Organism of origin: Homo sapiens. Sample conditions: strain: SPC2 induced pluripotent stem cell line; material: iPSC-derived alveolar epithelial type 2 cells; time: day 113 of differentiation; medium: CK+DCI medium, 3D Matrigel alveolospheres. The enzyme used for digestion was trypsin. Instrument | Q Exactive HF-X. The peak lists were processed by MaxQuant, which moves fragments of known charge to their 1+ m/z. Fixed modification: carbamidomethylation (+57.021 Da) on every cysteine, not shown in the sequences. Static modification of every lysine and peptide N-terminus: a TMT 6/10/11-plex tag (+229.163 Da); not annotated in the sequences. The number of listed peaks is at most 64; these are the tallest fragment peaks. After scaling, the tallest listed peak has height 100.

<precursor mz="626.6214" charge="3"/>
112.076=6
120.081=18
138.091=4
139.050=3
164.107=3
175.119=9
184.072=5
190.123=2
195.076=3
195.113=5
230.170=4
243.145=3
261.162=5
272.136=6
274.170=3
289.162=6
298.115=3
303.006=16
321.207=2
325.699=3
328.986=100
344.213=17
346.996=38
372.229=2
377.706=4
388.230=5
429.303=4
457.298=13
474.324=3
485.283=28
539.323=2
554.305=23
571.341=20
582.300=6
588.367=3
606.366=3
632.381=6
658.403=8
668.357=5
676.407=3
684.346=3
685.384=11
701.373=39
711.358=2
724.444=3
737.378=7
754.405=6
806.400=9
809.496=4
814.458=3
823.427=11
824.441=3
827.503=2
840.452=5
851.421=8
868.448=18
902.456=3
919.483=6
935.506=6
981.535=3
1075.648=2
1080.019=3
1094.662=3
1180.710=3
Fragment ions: y1 +R = 175.119, y2 +N = 289.162, y3 +V = 388.230, y4 +P = 485.283, y4^2 = 243.145, b1 +N = 344.213, b2 +L = 457.298, b3 +N = 571.341, b4 +N = 685.384, y2-17 = 272.136, y6-98 = 701.373, y7-98 = 814.458, b4-17 = 668.357, b5-98 = 754.405, b6-98 = 868.448, b7-98 = 981.535, a2 = 429.303, internal LF = 261.162, imm. F = 120.081, cleaved tag = 230.170
Possible sequences:
1. NLNNS[+79.9663]NLFS[+79.9663]PVNR	0.99
Modifications: phosphorylation on S5 and phosphorylation on S9
Elemental formula: C71[13C]4H123N22[15N]O29P2
Precursor mass error: -0.7 ppm
Explained intensity: 40%
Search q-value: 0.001
Protein match: Nuclear pore complex protein Nup98-Nup96 (NUP98, P52948)
Residues: 604-616
Observed mass: 1876.842 Da
Order taken from the database: S5-S9